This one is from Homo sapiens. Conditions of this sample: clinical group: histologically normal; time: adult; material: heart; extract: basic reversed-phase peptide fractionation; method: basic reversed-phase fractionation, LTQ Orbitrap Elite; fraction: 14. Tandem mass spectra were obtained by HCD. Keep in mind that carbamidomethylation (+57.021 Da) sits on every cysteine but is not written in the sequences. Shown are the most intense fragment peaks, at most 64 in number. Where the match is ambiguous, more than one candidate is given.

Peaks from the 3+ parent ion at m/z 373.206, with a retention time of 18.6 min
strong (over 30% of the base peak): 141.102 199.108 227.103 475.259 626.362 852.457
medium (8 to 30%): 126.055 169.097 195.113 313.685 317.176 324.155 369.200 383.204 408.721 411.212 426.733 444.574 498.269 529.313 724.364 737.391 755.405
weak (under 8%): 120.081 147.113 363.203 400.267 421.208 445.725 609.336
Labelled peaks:
  147.113 y1
  400.267 y3
  529.313 y4
  626.362 y5
  313.685 y5(2+)
  755.405 y6
  852.457 y7
  426.733 y7(2+)
  475.259 y8(2+)
  317.176 y8(3+)
  169.097 b2
  363.203 b4
  609.336 y5-17
  737.391 y6-18
  369.200 y6-18(2+)
  141.102 a2
  195.113 internal PP
  199.108 internal PE-28
  227.103 internal PE
  324.155 internal PPE
  383.204 internal PER
  421.208 internal PPPE
Possible peptides: {"APPPEPERPK": "99%"}
Modifications: none | Elemental formula: C50H80N14O15 | Theoretical neutral mass: 1116.5928 Da | Backbone bonds with an ion: 7 of 9 | Taxon: Homo sapiens | Measured neutral mass: 1116.596 Da | Residues whose order the peaks leave open: A1-P2, R8-P9